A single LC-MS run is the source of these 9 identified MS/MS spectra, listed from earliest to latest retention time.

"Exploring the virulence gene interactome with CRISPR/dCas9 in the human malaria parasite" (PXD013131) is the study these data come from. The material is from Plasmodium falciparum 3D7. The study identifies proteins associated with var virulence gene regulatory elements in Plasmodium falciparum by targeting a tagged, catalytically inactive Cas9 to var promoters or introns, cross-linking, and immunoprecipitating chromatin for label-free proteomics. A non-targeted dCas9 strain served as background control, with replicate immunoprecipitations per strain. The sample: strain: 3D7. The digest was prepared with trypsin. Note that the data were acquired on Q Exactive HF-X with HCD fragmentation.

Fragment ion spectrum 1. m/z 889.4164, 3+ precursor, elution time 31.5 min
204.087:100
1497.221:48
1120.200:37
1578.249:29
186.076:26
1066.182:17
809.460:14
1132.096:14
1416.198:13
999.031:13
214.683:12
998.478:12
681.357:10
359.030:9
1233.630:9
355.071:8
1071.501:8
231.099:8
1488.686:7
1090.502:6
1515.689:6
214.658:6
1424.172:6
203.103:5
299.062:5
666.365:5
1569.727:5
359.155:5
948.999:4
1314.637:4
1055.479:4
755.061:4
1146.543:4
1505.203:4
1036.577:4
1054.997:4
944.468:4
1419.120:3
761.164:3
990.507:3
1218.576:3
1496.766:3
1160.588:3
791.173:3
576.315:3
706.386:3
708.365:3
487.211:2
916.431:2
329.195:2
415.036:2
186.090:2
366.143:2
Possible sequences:
#1 TEQQANDQQKNDDDNIKYEITR, strong
Bonds covered: 8 of 21
Fragment annotation:
203.103	a2
231.099	b2
359.155	b3
487.211	b4
576.315	y9++
681.357	y5
809.460	y6
1036.577	y8
1054.997	y17++
1090.502	y18++
1218.576	y20++

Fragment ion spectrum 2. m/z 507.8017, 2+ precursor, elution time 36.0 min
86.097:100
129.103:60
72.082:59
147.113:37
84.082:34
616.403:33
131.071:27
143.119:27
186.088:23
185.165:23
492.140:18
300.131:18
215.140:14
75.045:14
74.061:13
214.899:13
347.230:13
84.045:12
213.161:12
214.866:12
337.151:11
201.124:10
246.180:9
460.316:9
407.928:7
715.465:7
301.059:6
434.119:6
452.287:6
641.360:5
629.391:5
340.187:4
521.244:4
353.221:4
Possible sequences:
#1 ANNVGVITVK, very strong
Bonds covered: 7 of 9
Fragment annotation:
72.082	imm(V)
74.061	imm(T)
84.082	imm(K-NH3)
86.097	imm(L/I)
129.103	y1-H2O
147.113	y1
185.165	VI-CO internal
186.088	b2
201.124	TV internal
213.161	VI internal
215.140	IT internal
246.180	y2
300.131	b3
347.230	y3
460.316	y4
616.403	y6
715.465	y7

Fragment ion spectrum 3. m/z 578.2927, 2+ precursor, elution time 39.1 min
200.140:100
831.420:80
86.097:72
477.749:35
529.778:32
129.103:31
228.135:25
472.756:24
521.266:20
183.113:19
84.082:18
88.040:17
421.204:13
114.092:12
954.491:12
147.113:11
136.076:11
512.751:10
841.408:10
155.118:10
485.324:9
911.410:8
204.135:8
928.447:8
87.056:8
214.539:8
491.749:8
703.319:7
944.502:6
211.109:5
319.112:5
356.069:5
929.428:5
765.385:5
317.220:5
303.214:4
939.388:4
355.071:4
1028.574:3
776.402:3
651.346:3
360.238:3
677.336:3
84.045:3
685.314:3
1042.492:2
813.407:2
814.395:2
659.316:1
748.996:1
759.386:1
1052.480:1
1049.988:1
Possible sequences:
#1 LNYNNGYLGK, very strong
Bonds covered: 7 of 9
Fragment annotation:
84.082	imm(K-NH3)
86.097	imm(L/I)
87.056	imm(N)
129.103	y1-H2O
136.076	imm(Y)
147.113	y1
200.140	a2
204.135	y2
211.109	b2-NH3
228.135	b2
317.220	y3
651.346	y6
765.385	y7
911.410	y8-NH3
928.447	y8
1042.492	y9

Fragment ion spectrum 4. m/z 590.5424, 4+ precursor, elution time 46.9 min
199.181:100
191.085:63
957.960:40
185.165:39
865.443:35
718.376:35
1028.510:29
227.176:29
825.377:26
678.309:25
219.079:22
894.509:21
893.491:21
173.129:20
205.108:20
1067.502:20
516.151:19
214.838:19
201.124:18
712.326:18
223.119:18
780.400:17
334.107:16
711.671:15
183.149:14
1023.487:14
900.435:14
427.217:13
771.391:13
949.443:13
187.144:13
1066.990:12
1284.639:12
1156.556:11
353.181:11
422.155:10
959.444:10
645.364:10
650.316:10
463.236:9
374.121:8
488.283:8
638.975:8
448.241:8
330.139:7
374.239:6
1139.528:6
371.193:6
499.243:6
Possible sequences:
#1 ILSMDEEEKKQYFETNNIK, very strong
Bonds covered: 12 of 18
Fragment annotation:
173.129	LS-CO internal
191.085	SM-CO internal
199.181	a2
201.124	LS internal
219.079	SM internal
227.176	b2
330.139	TNN internal
334.107	SMD internal
374.121	DEE internal
374.239	y3
488.283	y4
638.975	y15+++
711.671	y17+++
718.376	y6
771.391	y12++
865.443	y7
900.435	y14++
949.443	y15-NH3++
957.960	y15++
1023.487	y16++
1028.510	y8
1066.990	y17++
1139.528	y9-NH3
1156.556	y9
1284.639	y10

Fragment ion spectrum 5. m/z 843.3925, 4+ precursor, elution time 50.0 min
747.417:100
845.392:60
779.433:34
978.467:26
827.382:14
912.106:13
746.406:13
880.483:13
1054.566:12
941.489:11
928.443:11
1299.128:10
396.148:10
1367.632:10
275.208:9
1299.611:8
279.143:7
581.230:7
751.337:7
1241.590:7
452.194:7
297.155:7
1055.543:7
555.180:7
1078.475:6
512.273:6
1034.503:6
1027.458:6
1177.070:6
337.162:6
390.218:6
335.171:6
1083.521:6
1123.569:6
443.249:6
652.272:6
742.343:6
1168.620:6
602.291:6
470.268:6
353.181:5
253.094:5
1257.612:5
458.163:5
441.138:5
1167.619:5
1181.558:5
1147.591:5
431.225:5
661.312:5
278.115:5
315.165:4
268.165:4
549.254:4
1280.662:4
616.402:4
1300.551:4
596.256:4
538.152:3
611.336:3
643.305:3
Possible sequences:
#1 DNNNNYNDIQNENRDLEQIDAHDEIVKK, strong
Bonds covered: 8 of 27
Fragment annotation:
275.208	y2
441.138	b4-NH3
458.163	b4
470.268	y8++
555.180	b5-NH3
616.402	y5
1054.566	y9
1083.521	y18++
1147.591	y19++
1167.619	y10
1168.620	y10 13C

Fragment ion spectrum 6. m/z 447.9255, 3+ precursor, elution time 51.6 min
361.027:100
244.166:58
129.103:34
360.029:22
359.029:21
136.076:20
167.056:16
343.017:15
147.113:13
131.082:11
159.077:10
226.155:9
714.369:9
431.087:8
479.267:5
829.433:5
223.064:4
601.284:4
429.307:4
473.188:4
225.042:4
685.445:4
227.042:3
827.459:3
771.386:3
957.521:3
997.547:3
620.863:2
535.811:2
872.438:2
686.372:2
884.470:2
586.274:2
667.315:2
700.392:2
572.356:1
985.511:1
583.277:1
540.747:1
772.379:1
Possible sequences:
#1 TGLIKEDDLIPK, very strong
Bonds covered: 9 of 11
Fragment annotation:
129.103	y1-H2O
131.082	a2
147.113	y1
159.077	b2
226.155	y2-H2O
244.166	y2
473.188	EDDL internal
479.267	y8++
535.811	y9++
620.863	y11++
700.392	y6
829.433	y7
872.438	b8
957.521	y8

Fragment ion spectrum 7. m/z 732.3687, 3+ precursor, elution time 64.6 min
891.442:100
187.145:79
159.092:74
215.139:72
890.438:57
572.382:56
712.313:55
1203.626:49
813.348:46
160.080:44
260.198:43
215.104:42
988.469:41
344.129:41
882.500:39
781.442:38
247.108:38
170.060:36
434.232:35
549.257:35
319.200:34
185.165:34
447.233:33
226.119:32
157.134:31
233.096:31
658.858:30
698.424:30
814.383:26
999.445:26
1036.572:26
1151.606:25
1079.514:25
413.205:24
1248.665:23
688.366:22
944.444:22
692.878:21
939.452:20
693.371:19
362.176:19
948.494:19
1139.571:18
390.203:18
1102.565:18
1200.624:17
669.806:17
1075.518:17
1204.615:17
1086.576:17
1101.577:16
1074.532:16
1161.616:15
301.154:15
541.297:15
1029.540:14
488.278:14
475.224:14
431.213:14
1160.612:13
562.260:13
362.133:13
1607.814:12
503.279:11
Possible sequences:
#1 MTEIINDNLDYNEIKEIK, strong
Bonds covered: 7 of 17
Fragment annotation:
233.096	b2
260.198	y2
344.129	b3-H2O
362.133	b3
475.224	b4
1036.572	y8
1151.606	y9
1607.814	y13

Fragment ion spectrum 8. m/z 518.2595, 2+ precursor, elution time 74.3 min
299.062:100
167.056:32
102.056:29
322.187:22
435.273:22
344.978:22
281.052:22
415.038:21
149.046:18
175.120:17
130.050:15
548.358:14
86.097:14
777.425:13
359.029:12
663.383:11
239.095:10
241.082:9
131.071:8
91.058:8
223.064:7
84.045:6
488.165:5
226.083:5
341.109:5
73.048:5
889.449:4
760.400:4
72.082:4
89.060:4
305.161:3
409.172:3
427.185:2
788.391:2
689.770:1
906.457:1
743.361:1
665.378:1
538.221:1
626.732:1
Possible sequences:
#1 (ac)-SENDLLFR, very strong
Bonds covered: 7 of 7
Fragment annotation:
84.045	imm(E-H2O)
86.097	imm(L/I)
102.056	a1
130.050	b1
175.120	y1
241.082	b2-H2O
305.161	y2-NH3
322.187	y2
435.273	y3
488.165	b4
548.358	y4
663.383	y5
760.400	y6-NH3
777.425	y6
889.449	y7-NH3

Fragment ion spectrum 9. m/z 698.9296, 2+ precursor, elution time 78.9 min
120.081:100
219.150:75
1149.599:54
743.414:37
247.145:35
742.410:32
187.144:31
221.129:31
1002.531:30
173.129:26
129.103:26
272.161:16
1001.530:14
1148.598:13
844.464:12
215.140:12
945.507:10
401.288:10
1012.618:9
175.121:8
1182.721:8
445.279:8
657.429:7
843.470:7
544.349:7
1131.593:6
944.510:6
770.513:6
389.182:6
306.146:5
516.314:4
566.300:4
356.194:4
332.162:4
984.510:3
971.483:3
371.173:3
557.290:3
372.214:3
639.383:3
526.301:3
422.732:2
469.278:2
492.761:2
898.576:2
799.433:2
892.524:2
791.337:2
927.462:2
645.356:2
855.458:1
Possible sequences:
#1 TLGINQLIVAINK, strong
Bonds covered: 8 of 12
Fragment annotation:
129.103	y1-H2O
187.144	a2
215.140	b2
272.161	b3
445.279	y4
544.349	y5
657.429	y6
770.513	y7
898.576	y8
1012.618	y9
1182.721	y11